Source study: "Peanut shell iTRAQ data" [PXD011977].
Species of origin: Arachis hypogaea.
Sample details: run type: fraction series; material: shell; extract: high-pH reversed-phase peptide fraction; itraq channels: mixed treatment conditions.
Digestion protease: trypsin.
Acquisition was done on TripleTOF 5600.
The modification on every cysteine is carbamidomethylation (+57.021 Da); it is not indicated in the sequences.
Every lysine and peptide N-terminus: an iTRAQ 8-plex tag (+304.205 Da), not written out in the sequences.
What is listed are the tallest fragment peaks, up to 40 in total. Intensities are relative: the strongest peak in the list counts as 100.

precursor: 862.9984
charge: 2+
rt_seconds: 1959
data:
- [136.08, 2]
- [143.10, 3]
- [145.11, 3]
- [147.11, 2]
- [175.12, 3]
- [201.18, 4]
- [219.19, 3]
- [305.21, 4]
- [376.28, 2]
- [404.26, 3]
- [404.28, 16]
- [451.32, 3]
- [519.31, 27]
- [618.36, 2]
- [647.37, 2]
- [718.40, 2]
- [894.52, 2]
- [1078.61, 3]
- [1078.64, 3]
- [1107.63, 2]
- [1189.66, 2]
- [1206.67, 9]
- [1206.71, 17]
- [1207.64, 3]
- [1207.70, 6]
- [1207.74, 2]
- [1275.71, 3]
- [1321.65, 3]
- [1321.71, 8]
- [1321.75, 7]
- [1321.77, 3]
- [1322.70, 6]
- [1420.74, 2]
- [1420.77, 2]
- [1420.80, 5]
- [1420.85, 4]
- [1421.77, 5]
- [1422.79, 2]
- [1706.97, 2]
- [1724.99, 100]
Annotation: 175.12 y1, 618.36 y6, 894.52 y8, 1078.64 y10, 1206.67 y11, 1321.71 y12, 404.28 b1, 519.31 b2, 647.37 b3, 718.40 b4, 1107.63 b7, 1321.77 b9, 1422.79 b10, 1189.66 y11-NH3, 376.28 a1, 1724.99 precursor, 136.08 imm. Y, 305.21 intact tag
ID: VN[Deamidated]QAIYLLTTGAR (high)
PTMs: deamidation on N2 | Monoisotopic mass: 1723.9775 Da | Matched intensity: 68% | Bonds covered: 9 of 12 | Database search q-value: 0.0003 | Precursor neutral mass: 1723.982 Da | Order taken from the database: Y6-L7, L8-T9, G11-A12